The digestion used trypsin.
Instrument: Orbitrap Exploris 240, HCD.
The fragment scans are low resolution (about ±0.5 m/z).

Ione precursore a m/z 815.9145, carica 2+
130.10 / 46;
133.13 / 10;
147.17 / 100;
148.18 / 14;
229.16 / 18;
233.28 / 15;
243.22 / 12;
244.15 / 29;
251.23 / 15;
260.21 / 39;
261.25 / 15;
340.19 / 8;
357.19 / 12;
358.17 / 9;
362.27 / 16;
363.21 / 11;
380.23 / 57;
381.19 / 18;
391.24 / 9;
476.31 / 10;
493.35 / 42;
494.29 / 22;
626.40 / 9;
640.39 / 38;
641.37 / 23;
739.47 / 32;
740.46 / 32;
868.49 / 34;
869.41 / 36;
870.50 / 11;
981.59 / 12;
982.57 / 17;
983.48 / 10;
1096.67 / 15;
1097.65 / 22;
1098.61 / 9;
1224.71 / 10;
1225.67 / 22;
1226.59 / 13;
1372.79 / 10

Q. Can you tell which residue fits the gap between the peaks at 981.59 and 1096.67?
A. The two peaks differ by 115.08; this matches aspartate (D), residue mass 115.03.

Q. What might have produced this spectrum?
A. NQHLFVELDQFIQ (confidence 99%)

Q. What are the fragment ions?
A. 147.17 -> y1, 260.21 -> y2, 243.22 -> b2, 380.23 -> b3, 493.35 -> b4, 640.39 -> b5, 739.47 -> b6, 868.49 -> b7, 981.59 -> b8, 1096.67 -> b9, 1224.71 -> b10, 130.10 -> y1-NH3, 362.27 -> b3-H2O, 476.31 -> b4-NH3, 381.19 -> b3 iso1

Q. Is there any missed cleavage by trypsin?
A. Zero missed sites.

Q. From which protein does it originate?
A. Hexamerin 110 (Hex110, A0A7M6UMR7), residues 555 to 567.

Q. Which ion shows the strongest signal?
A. That peak, m/z 147.17, is y1: the last residue (Q), charge 1+.

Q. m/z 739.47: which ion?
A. It is b6 at m/z 739.47: the first 6 residues (NQHLFV), charge 1+.